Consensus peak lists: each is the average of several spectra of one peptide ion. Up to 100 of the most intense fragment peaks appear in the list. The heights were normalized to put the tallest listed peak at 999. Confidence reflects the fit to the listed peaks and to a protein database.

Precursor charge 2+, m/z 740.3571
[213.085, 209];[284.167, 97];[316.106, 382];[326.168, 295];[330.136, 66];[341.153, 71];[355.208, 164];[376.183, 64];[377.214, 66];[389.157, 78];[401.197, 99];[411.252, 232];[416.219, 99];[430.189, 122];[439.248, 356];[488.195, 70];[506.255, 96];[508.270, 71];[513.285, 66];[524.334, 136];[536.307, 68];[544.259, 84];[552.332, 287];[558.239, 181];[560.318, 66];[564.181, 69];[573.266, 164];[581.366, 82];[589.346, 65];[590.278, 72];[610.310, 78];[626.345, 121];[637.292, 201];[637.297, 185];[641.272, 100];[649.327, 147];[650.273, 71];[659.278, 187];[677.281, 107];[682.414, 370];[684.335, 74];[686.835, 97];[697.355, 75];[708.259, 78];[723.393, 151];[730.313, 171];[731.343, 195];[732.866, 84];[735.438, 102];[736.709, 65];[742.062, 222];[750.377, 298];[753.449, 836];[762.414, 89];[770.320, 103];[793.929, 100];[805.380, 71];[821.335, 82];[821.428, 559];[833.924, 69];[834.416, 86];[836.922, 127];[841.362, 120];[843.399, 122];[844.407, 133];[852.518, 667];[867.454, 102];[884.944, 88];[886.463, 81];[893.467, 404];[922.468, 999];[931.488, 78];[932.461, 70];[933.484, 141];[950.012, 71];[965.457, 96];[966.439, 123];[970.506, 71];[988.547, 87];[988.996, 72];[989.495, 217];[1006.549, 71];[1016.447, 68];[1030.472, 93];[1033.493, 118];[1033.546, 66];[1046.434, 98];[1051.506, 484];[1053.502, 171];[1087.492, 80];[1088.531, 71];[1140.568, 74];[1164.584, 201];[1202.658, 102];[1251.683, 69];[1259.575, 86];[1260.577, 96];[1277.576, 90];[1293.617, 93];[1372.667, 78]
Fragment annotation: 922.468 [y8] | 821.428 [y7] | 1051.506 [y9] | 316.106 [b3] | 750.377 [y6] | 1164.584 [y10] | 731.343 [precursor-H2O++] | 659.278 [b6] | 637.297 [y5] | 558.239 [b5] | 730.313 [b7] | 843.399 [b8] | 1033.493 [y9-H2O] | 641.272 [b6-H2O] | 506.255 [y4] | 1293.617 [y11] | 377.214 [y3]
Call: ADELETALMEMVK 0.99
Molecular formula: C62H106N14O23S2
Calculated mass: 1478.6997 Da
Order not fixed by the main ion series: A1-D2, M11-K13

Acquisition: Organism(s): Zea mays. The fragments were produced by CID.